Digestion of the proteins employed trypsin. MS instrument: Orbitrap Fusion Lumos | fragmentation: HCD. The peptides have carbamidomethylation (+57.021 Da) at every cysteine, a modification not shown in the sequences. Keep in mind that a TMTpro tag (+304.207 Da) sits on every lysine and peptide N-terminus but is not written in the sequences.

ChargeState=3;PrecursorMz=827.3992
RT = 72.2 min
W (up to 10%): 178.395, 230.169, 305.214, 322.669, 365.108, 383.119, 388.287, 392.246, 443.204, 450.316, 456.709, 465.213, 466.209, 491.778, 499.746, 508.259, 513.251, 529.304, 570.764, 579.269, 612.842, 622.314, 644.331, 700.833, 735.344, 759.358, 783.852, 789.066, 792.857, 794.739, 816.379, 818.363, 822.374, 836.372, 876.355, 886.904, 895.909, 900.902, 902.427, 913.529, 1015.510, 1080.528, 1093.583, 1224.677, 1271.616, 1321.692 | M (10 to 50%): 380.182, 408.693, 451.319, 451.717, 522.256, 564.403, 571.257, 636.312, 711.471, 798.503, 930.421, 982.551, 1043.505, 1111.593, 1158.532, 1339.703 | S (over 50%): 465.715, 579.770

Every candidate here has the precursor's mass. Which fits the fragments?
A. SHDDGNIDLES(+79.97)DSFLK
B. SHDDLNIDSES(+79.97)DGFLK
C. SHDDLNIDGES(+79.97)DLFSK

Option A: SHDDGNIDLES(+79.97)DSFLK. Counting the matched b and y ions gives 23 for A, 9 for B and 13 for C.

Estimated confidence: 0.99
Annotated peaks: whole tag (305.21), b3^2+ (322.67), b4^2+ (380.18), b1 (392.25), b5^2+ (408.69), y1 (451.32), b6-H2O^2+ (456.71), b6^2+ (465.72), y6-H3PO4^2+ (491.78), b7-H2O^2+ (513.25), b7^2+ (522.26), b2 (529.30), y2 (564.40), b8-H2O^2+ (570.76), b8-NH3^2+ (571.26), b8^2+ (579.77), y8-H3PO4^2+ (612.84), b9^2+ (636.31), b3 (644.33), b10^2+ (700.83), y3 (711.47), b11-H3PO4^2+ (735.34), b4 (759.36), b12-H3PO4^2+ (792.86), prec-H3PO4^3+ (794.74), y4 (798.50), b5 (816.38), b13-H3PO4^2+ (836.37), b13-H2O^2+ (876.36), a6 (902.43), y5 (913.53), b6 (930.42), y6-H3PO4 (982.55), a7 (1015.51), b7 (1043.51), y6 (1080.53), y7-H3PO4 (1111.59), b8 (1158.53), y8-H3PO4 (1224.68), b9 (1271.62), y9-H3PO4 (1339.70)